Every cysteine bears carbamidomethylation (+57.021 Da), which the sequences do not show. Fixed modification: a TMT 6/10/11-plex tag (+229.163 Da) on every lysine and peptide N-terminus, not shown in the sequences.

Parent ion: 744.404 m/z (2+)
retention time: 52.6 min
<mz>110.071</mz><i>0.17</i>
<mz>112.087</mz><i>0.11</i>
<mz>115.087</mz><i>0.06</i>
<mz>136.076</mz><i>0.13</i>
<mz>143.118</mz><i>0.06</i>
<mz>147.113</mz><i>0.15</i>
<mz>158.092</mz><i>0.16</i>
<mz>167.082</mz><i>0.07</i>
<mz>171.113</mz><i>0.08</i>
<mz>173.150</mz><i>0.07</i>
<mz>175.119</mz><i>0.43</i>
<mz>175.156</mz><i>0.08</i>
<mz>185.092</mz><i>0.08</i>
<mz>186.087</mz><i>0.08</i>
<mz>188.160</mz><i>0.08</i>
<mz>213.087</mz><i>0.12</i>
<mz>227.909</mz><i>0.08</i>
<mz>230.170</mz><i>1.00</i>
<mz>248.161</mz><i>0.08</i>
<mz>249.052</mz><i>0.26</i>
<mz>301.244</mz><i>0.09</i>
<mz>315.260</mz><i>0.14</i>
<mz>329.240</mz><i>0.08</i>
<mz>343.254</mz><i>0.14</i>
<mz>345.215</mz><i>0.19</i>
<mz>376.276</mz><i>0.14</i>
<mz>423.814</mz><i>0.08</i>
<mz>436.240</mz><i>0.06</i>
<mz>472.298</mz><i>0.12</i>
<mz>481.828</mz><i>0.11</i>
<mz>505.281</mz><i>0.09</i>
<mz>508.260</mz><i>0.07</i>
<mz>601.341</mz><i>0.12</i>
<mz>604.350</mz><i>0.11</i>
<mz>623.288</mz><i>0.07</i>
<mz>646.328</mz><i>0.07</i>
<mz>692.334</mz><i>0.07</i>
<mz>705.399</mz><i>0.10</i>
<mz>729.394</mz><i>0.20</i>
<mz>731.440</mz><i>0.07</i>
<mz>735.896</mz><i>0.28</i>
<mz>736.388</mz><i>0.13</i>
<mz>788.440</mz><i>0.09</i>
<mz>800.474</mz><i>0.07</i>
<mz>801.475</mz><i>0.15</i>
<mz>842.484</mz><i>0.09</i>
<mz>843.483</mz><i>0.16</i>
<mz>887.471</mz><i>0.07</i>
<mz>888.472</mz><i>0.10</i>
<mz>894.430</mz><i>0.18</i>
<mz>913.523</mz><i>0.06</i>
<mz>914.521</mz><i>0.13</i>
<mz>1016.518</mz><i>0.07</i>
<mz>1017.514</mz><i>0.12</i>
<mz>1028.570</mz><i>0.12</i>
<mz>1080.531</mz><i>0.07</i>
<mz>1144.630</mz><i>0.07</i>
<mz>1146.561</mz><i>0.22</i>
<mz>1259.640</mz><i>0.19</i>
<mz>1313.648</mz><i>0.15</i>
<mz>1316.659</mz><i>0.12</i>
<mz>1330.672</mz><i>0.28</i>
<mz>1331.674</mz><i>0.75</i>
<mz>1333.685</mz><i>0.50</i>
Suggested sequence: LEEQIANQTGR
ID confidence: high
Also possible: -
Chemical formula: C59[13C]4H107N18[15N]O22; Theoretical neutral mass: 1486.7943 Da; Matched intensity: 32%; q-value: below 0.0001; Organism: Homo sapiens; Observed mass: 1486.793 Da; Residues the ladder does not order: N7-G10
Identified fragments:
<mz>110.071</mz><i>0.17</i> unassigned
<mz>112.087</mz><i>0.11</i> imm. R-17
<mz>115.087</mz><i>0.06</i> unassigned
<mz>136.076</mz><i>0.13</i> unassigned
<mz>143.118</mz><i>0.06</i> unassigned
<mz>147.113</mz><i>0.15</i> unassigned
<mz>158.092</mz><i>0.16</i> y1-17
<mz>167.082</mz><i>0.07</i> unassigned
<mz>171.113</mz><i>0.08</i> unassigned
<mz>173.150</mz><i>0.07</i> unassigned
<mz>175.119</mz><i>0.43</i> y1
<mz>175.156</mz><i>0.08</i> unassigned
<mz>185.092</mz><i>0.08</i> unassigned
<mz>186.087</mz><i>0.08</i> unassigned
<mz>188.160</mz><i>0.08</i> unassigned
<mz>213.087</mz><i>0.12</i> unassigned
<mz>227.909</mz><i>0.08</i> unassigned
<mz>230.170</mz><i>1.00</i> cleaved tag
<mz>248.161</mz><i>0.08</i> unassigned
<mz>249.052</mz><i>0.26</i> unassigned
<mz>301.244</mz><i>0.09</i> unassigned
<mz>315.260</mz><i>0.14</i> a1
<mz>329.240</mz><i>0.08</i> unassigned
<mz>343.254</mz><i>0.14</i> b1
<mz>345.215</mz><i>0.19</i> unassigned
<mz>376.276</mz><i>0.14</i> unassigned
<mz>423.814</mz><i>0.08</i> unassigned
<mz>436.240</mz><i>0.06</i> unassigned
<mz>472.298</mz><i>0.12</i> b2
<mz>481.828</mz><i>0.11</i> unassigned
<mz>505.281</mz><i>0.09</i> unassigned
<mz>508.260</mz><i>0.07</i> unassigned
<mz>601.341</mz><i>0.12</i> b3
<mz>604.350</mz><i>0.11</i> unassigned
<mz>623.288</mz><i>0.07</i> unassigned
<mz>646.328</mz><i>0.07</i> y6
<mz>692.334</mz><i>0.07</i> unassigned
<mz>705.399</mz><i>0.10</i> unassigned
<mz>729.394</mz><i>0.20</i> b4
<mz>731.440</mz><i>0.07</i> unassigned
<mz>735.896</mz><i>0.28</i> precursor-17^2+
<mz>736.388</mz><i>0.13</i> unassigned
<mz>788.440</mz><i>0.09</i> unassigned
<mz>800.474</mz><i>0.07</i> unassigned
<mz>801.475</mz><i>0.15</i> unassigned
<mz>842.484</mz><i>0.09</i> b5
<mz>843.483</mz><i>0.16</i> unassigned
<mz>887.471</mz><i>0.07</i> y8
<mz>888.472</mz><i>0.10</i> unassigned
<mz>894.430</mz><i>0.18</i> unassigned
<mz>913.523</mz><i>0.06</i> b6
<mz>914.521</mz><i>0.13</i> unassigned
<mz>1016.518</mz><i>0.07</i> y9
<mz>1017.514</mz><i>0.12</i> unassigned
<mz>1028.570</mz><i>0.12</i> unassigned
<mz>1080.531</mz><i>0.07</i> unassigned
<mz>1144.630</mz><i>0.07</i> unassigned
<mz>1146.561</mz><i>0.22</i> unassigned
<mz>1259.640</mz><i>0.19</i> unassigned
<mz>1313.648</mz><i>0.15</i> unassigned
<mz>1316.659</mz><i>0.12</i> unassigned
<mz>1330.672</mz><i>0.28</i> unassigned
<mz>1331.674</mz><i>0.75</i> unassigned
<mz>1333.685</mz><i>0.50</i> unassigned

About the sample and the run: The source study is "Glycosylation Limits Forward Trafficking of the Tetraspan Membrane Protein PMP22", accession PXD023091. Sampled organism(s): Homo sapiens. Sample conditions: strain: HEK293; material: cell lysate; treatment: anti-myc co-immunoprecipitation (PMP22 bait); extract: anti-myc immunoprecipitate; method: TMT 6-plex, MudPIT LC-MS/MS. Protein digestion was performed with trypsin. MS/MS fragmentation: HCD.